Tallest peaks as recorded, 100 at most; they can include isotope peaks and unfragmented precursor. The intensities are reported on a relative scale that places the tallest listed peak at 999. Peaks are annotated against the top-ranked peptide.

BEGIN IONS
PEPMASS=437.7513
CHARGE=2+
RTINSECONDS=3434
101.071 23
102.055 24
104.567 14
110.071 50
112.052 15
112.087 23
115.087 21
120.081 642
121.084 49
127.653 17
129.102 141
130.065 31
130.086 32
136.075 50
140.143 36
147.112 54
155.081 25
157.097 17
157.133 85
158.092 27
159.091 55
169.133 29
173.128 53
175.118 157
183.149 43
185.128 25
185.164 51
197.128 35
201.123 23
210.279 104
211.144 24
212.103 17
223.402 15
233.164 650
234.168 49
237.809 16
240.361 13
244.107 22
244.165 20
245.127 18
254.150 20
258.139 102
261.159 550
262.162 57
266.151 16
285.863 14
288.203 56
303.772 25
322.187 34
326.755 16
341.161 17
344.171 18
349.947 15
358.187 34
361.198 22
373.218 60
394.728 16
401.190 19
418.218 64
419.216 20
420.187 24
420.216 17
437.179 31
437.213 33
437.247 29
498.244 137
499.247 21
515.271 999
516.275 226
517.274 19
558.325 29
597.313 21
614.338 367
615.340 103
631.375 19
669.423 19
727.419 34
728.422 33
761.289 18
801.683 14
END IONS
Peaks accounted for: 175.118 y1, 361.198 y2, 418.218 y3, 515.271 y4, 258.139 y4++, 614.338 y5, 727.419 y6, 261.159 b2, 158.092 y1-NH3, 344.171 y2-NH3, 401.190 y3-NH3, 498.244 y4-NH3, 597.313 y5-NH3, 233.164 a2, 155.081 int PG, 169.133 int VP-CO, 197.128 int VP, 244.107 int GW, 254.150 int VPG, 341.161 int PGW, 112.087 R-NH3 immonium, 120.081 F immonium, 159.091 W immonium, 121.084 F immonium isotope, 234.168 a2 isotope, 262.162 b2 isotope, 499.247 y4-NH3 isotope, 516.275 y4 isotope, 517.274 y4 2nd isotope, 615.340 y5 isotope
Possible peptides:
- FLVPGWR (99%)
Modified residues: none | Matched intensity: 74% | Bond coverage: 6 of 6

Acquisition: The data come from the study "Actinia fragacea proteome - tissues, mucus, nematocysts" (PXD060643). Sample organism: Actinia fragacea. Conditions of this sample: material: nematocysts; extract: SDT buffer protein extract, trypsin digest. The proteins were cleaved with trypsin. For these measurements the instrument was Q Exactive HF.